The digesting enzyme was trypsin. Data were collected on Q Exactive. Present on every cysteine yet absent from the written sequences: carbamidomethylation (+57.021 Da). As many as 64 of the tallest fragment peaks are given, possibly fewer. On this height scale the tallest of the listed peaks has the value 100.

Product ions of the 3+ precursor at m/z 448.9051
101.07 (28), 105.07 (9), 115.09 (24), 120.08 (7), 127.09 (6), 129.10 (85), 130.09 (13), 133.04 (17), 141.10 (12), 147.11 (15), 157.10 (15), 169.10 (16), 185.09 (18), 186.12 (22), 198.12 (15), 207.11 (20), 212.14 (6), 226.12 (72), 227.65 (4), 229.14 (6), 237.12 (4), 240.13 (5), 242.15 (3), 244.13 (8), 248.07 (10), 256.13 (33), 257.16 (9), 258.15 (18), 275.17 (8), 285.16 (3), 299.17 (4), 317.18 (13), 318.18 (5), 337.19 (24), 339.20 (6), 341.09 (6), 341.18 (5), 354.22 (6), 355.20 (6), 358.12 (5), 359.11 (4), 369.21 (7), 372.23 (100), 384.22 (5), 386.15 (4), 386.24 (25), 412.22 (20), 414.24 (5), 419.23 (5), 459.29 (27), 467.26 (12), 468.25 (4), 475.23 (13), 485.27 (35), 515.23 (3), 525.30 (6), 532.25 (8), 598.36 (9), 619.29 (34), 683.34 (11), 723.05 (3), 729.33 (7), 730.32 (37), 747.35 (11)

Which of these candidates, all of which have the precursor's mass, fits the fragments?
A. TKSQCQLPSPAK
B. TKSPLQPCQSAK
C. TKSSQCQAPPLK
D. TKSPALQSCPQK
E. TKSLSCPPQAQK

Candidate D.

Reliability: 0.99
Annotation: 101.07 immonium Q | 129.10 y1-H2O | 130.09 y1-NH3 | 133.04 immonium C(cam) | 147.11 y1 | 212.14 b2-H2O | 256.13 int(SPA) | 257.16 y2-H2O | 258.15 y2-NH3 | 275.17 y2 | 299.17 b3-H2O | 317.18 b3 | 354.22 y3-H2O | 355.20 y3-NH3 | 369.21 int(SPAL) | 372.23 y3 | 384.22 int(KSPA) | 386.15 int(CPQ) | 386.24 a4 | 414.24 b4 | 467.26 b5-H2O | 485.27 b5 | 515.23 y4-NH3 | 532.25 y4 | 598.36 b6 | 619.29 y5 | 729.33 y6-H2O | 730.32 y6-NH3 | 747.35 y6